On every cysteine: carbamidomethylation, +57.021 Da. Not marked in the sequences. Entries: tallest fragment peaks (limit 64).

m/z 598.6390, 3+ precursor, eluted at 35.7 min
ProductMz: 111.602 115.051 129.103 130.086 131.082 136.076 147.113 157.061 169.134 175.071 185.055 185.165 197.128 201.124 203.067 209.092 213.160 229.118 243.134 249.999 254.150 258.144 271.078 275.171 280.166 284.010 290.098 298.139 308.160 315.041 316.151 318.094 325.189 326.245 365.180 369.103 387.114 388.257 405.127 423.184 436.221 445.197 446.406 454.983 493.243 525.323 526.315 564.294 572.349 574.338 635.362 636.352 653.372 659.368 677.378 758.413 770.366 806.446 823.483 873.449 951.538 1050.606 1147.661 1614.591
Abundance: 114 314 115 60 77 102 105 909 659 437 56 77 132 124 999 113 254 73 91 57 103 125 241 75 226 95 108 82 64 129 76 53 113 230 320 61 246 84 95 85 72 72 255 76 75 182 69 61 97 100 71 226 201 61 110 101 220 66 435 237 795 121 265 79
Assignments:
y1 +K: 147.113
y2 +Q: 275.171
y3 +L: 388.257
y4 +H: 525.323
y5 +Q: 653.372
y7 +GI: 823.483
y9 +GA: 951.538
y10 +V: 1050.606
y11 +P: 1147.661
y11++: 574.338
b2 +SD: 203.067
b3 +S: 290.098
b4 +D: 405.127
y1-H2O: 129.103
y1-NH3: 130.086
y2-NH3: 258.144
y5-NH3: 636.352
y7-NH3: 806.446
b2-H2O: 185.055
b4-H2O: 387.114
a2: 175.071
PV-CO internal: 169.134
PV internal: 197.128
DL-CO internal: 201.124
DL internal: 229.118
LE internal: 243.134
PVG internal: 254.150
SDL-H2O internal: 298.139
SDL internal: 316.151
DSD internal: 318.094
PVGA internal: 325.189
SDLE internal: 445.197
Sequence: SDSDLEPVGAGIQHLQK, 99%
Formula: C76H124N22O28
Matched intensity: 56%
Taxon: Homo sapiens
Order taken from the database: S1-D2, L5-E6, G9-A10, G11-I12

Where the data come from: Material from Homo sapiens was analysed. Precursor fragmentation: HCD.